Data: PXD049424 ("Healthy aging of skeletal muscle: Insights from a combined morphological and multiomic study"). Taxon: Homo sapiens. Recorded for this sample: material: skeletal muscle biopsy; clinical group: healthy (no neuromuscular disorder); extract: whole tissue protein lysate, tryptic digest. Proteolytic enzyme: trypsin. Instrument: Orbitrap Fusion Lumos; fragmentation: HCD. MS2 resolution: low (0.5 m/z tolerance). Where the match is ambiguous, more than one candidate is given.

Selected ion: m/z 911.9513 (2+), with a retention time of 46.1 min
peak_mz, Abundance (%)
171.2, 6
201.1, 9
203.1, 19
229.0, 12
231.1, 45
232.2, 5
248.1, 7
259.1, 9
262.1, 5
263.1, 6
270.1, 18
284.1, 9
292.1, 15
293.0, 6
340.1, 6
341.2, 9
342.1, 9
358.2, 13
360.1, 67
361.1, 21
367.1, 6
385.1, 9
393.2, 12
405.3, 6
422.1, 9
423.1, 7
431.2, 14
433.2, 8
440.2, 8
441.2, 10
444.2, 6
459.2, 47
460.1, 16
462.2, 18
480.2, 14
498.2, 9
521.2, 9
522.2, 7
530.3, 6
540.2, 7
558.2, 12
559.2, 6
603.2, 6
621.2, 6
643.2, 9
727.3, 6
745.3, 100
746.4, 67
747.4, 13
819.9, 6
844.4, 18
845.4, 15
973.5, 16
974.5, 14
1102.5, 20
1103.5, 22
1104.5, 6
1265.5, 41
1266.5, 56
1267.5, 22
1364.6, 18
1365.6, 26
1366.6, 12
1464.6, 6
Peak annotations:
248.1 → y2 +TK
462.2 → y4 +TI
745.3 → y7 +PGE
844.4 → y8 +V
973.5 → y9 +E
1102.5 → y10 +E
1265.5 → y11 +Y
1364.6 → y12 +V
231.1 → b2 +TE
360.1 → b3 +E
459.2 → b4 +V
558.2 → b5 +V
444.2 → y4-H2O
727.3 → y7-H2O
441.2 → b4-H2O
540.2 → b5-H2O
203.1 → a2
431.2 → a4
530.3 → a5
460.1 → b4 13C
Plausible peptides: {"TEEVVYEEVPGETITK": "99%"}
Modified residues: none
Calculated monoisotopic mass: 1821.8884 Da
Matched intensity: 47%
Bonds covered: 10 of 15
Organism: Homo sapiens
Neutral mass: 1821.888 Da
Specificity: one end was not made by the enzyme